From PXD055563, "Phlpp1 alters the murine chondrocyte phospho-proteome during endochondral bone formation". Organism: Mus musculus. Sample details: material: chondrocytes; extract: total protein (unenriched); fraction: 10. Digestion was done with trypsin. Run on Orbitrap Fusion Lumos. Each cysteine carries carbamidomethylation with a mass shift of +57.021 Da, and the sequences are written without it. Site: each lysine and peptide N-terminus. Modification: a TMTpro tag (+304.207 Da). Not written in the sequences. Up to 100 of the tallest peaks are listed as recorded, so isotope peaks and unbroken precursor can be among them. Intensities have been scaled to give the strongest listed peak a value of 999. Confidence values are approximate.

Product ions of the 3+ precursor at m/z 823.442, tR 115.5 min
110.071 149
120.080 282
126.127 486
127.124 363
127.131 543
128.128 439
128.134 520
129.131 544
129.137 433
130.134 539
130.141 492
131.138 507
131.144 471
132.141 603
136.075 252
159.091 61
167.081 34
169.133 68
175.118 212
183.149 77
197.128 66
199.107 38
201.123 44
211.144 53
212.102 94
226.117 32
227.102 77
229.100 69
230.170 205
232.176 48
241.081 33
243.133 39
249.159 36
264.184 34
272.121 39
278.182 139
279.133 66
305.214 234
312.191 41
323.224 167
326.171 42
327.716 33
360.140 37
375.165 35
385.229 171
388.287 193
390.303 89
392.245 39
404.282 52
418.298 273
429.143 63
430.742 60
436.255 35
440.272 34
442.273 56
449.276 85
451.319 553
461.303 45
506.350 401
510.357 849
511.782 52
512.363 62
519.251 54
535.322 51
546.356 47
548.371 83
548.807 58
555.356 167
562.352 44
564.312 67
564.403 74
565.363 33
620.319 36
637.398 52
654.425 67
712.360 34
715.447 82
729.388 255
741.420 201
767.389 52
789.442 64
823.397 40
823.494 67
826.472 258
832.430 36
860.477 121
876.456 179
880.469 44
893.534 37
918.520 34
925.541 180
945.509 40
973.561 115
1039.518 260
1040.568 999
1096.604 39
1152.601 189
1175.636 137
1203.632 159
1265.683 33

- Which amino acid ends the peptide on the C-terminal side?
  Residue: arginine (R).

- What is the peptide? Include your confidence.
  IHVN[Deamidated]GVDYLIYFPITQDR - very strong, 99%

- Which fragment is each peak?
  110.071 is imm H, 120.080 is imm F, 126.127 is tag reporter, 127.124 is tag reporter, 127.131 is tag reporter, 128.128 is tag reporter, 128.134 is tag reporter, 129.131 is tag reporter, 129.137 is tag reporter, 130.134 is tag reporter, 130.141 is tag reporter, 131.138 is tag reporter, 131.144 is tag reporter, 132.141 is tag reporter, 136.075 is imm Y, 175.118 is y1+, 183.149 is int. PI-CO, 211.144 is int. PI, 278.182 is b2++, 305.214 is intact tag, 312.191 is int. PIT, 327.716 is b3++, 385.229 is b4++, 390.303 is a1+, 418.298 is b1+, 511.782 is b7-H2O++, 519.251 is y4+, 555.356 is b2+, 654.425 is b3+, 712.360 is y6-NH3+, 729.388 is y6+, 826.472 is b5+, 876.456 is y7+, 925.541 is b6+, 1039.518 is y8+, 1040.568 is b7+, 1152.601 is y9+, 1175.636 is a8+, 1203.632 is b8+, 1265.683 is y10+

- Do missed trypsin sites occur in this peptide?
  No missed sites.